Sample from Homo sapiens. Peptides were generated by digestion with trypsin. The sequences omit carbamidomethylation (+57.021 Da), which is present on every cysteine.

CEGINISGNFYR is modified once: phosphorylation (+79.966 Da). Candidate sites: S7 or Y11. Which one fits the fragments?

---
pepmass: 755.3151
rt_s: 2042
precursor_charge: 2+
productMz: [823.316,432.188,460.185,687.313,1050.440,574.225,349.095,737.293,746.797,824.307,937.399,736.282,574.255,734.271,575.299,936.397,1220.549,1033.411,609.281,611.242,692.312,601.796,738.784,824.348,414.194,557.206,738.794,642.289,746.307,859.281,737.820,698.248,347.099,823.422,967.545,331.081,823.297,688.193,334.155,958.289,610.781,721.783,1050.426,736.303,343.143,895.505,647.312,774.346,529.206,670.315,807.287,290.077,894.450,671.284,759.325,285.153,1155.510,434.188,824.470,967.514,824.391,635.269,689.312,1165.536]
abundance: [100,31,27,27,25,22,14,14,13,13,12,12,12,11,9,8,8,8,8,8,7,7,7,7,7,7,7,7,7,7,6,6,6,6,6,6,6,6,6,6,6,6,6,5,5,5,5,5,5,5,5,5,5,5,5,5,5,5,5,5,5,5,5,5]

When tested against y5 at 736.282 and b7 at 774.346, the placement at Y11 holds and the placement at S7 does not. Y11 is the site: CEGINISGNFY(+79.97)R.

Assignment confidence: 99%
Annotation:
* 290.077 = b2
* 347.099 = b3
* 432.188 = a4
* 460.185 = b4
* 557.206 = b5-NH3
* 574.225 = b5
* 610.781 = y10^2+
* 687.313 = b6
* 736.282 = y5
* 746.307 = parent-H2O^2+
* 746.797 = parent-NH3^2+
* 774.346 = b7
* 823.316 = y6
* 936.397 = y7
* 1033.411 = y8-NH3
* 1050.440 = y8
* 1220.549 = y10